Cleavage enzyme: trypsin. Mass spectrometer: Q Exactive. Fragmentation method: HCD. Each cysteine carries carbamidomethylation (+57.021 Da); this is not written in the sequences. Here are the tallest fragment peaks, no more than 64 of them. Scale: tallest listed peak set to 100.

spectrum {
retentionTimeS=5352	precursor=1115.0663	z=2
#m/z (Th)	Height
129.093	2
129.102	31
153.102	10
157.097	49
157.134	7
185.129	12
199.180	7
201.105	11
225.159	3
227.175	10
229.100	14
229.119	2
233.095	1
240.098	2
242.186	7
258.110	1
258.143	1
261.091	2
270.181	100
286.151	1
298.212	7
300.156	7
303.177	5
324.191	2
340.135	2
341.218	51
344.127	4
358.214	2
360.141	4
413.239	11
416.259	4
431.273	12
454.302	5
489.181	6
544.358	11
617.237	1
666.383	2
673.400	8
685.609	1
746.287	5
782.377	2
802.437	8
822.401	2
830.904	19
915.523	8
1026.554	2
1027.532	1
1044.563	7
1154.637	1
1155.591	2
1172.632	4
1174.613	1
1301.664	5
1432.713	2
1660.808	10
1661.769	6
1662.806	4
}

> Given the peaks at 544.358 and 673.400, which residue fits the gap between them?
It works out to 129.042, which fits glutamate (E) (residue mass 129.043).

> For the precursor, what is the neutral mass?
2228.118 Da = 2 × (m/z − 1.00728).

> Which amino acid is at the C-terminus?
Lysine (K).

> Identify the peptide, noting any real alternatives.
[+43.0058]-LLALDPMMEQEIEEIRQK
P(correct): 0.90
Lower-ranked matches: none close

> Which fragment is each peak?
a1 129.102 | b1 157.097 | internal LA-CO 157.134 | internal LA 185.129 | internal PM-CO 201.105 | internal PM 229.100 | internal LD 229.119 | internal ME-CO 233.095 | internal EQ-H2O 240.098 | a2 242.186 | internal EQ 258.110 | y2-NH3 258.143 | internal ME 261.091 | b2 270.181 | internal LAL 298.212 | internal ALD 300.156 | b3 341.218 | internal DPM 344.127 | internal PMM 360.141 | internal LALD 413.239 | y3 431.273 | b4 454.302 | internal PMME 489.181 | y4 544.358 | b6 666.383 | y5 673.400 | internal PMMEQE 746.287 | y12 2+ 782.377 | y6 802.437 | y13-NH3 2+ 822.401 | y13 2+ 830.904 | y7 915.523 | y8-H2O 1026.554 | y8-NH3 1027.532 | y8 1044.563 | y9-NH3 1155.591 | y9 1172.632 | y10 1301.664 | y11 1432.713 | y13 1660.808

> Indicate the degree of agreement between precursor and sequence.
m/z (calc) = 1115.0663; error = 0.0 ppm.